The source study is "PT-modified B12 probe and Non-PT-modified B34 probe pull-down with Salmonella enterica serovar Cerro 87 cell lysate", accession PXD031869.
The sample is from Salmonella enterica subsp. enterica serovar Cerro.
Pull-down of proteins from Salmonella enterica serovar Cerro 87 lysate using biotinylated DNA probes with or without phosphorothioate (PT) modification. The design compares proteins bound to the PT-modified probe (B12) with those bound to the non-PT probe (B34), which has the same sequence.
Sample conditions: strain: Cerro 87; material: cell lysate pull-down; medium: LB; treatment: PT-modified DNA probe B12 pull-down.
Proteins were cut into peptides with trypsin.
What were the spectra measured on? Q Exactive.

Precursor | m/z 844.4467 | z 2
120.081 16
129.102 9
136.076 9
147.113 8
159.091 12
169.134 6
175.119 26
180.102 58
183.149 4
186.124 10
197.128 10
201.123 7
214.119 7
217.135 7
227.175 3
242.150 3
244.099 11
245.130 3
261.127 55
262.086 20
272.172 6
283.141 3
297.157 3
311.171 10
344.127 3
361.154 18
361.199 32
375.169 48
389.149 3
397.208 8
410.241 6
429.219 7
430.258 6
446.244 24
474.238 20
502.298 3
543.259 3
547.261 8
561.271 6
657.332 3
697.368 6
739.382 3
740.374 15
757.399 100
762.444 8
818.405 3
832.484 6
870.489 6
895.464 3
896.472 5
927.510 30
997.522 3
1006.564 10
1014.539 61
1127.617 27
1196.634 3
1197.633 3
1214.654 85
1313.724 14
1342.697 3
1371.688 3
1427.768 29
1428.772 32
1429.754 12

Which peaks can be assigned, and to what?
ion	m/z
immonium W	159.091
y1	175.119
int. NV-28	186.124
b2-64	197.128
int. SL	201.123
int. NV	214.119
b2	261.127
int. M[Oxidation]N	262.086
b3-64	311.171
int. M[Oxidation]NV	361.154
y2	361.199
b3	375.169
int. PLGE	397.208
b4-64	410.241
a4	446.244
b4	474.238
b5-18	543.259
y4	547.261
b5	561.271
b6-17	657.332
y6-18	739.382
y6-17	740.374
y6	757.399
b8	818.405
y7	870.489
y8	927.510
y9	1014.539
y10	1127.617
y11-18	1196.634
y11-17	1197.633
y11	1214.654
y12	1313.724
y13	1427.768
y13 iso1	1428.772

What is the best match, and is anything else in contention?
IM[Oxidation]NVSLSGIPLGEWR (0.99)

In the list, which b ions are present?
b2, b3, b4, b5 and b8.